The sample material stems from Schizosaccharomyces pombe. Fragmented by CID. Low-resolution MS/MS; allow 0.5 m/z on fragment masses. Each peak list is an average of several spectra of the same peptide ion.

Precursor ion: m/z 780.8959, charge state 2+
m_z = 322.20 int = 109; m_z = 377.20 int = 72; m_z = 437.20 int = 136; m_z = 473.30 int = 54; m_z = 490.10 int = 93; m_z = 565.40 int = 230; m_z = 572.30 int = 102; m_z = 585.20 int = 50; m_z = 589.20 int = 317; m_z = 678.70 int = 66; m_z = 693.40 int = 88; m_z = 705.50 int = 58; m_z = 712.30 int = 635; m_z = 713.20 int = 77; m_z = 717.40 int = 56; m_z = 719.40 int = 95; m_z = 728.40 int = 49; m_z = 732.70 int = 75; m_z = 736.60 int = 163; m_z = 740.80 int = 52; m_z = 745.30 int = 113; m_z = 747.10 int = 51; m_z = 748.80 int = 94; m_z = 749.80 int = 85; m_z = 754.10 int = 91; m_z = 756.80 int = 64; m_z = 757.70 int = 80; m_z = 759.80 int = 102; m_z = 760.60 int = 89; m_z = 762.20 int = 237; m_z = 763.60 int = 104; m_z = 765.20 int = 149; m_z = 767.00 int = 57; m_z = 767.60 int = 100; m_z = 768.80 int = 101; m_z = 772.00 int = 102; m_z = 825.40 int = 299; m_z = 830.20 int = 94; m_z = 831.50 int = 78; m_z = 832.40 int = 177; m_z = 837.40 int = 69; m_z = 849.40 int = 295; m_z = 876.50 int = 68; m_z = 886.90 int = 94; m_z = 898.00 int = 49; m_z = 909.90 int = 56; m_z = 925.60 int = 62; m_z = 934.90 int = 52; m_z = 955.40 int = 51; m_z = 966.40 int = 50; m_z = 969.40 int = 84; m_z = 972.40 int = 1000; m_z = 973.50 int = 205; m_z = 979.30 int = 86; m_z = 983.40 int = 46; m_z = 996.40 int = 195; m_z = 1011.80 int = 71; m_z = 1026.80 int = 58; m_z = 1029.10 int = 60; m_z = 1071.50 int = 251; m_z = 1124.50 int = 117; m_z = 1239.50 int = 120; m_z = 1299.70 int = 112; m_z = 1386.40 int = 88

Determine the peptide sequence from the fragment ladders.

The uncharged mass of the precursor at m/z 780.8959 (2+) is 1559.777 Da.

From a start of water plus a proton (19.018), the y ions read from the C-terminal end:
y2 322.20: +303.18 = tentatively F + R, or M(+15.99) + R, order unknown
y3 437.20: +115.00 = D
y4 565.40: +128.20 = K/Q
y5 712.30: +146.90 = F
y6 825.40: +113.10 = L/I
y7 972.40: +147.00 = F
y8 1071.50: +99.10 = V
y10 1299.70: +228.20 = tentatively D + L/I, or E + V, or M + P, or N + N, order unknown
Difference between MH+ and the last y ion: 261.08 = tentatively F + N, or M(+15.99) + N, order unknown

b ladder from the N-terminus, baseline proton = 1.007:
b? 377.20: +376.19 = residues not identified by this step
b? 490.10: +112.90 = L/I
b? 589.20: +99.10 = V
b? 849.40: +260.20 = tentatively E + M, or F + L/I, or L/I + M(+15.99), or P + Y, order unknown
b? 996.40: +147.00 = F
b? 1124.50: +128.10 = K/Q
b? 1239.50: +115.00 = D
b? 1386.40: +146.90 = F
MH+ minus water minus the last b ion: 156.37 = R

Between the cleavages of b 377.20 and y 1299.70, by the precursor mass: 115.11 = D

Putting the steps together: [261.08 Da]DLVFLF(K/Q)DFR. This is not a full sequence. L stands for leucine or isoleucine, which have the same mass.

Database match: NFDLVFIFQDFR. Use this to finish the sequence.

261.08 Da is NF, whose residues add up to 261.111.
Its calculated mass is 1559.777 Da, and the precursor gives 1559.777.

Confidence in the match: 99%
Annotation: 972.40 y7 | 712.30 y5 | 589.20 b5 | 825.40 y6 | 849.40 b7 | 1071.50 y8 | 565.40 y4 | 973.50 y7 M+1 | 996.40 b8 | 832.40 b7-17 | 437.20 y3 | 1239.50 b10 | 1124.50 b9 | 1299.70 y10 | 322.20 y2 | 772.00 precursor-18(2+) | 572.30 b5-17 | 719.40 b6-17 | 490.10 b4 | 1386.40 b11 | 979.30 b8-17 | 831.50 b7-18 | 713.20 y5 M+1 | 377.20 b3 | 473.30 b4-17 | 955.40 y7-17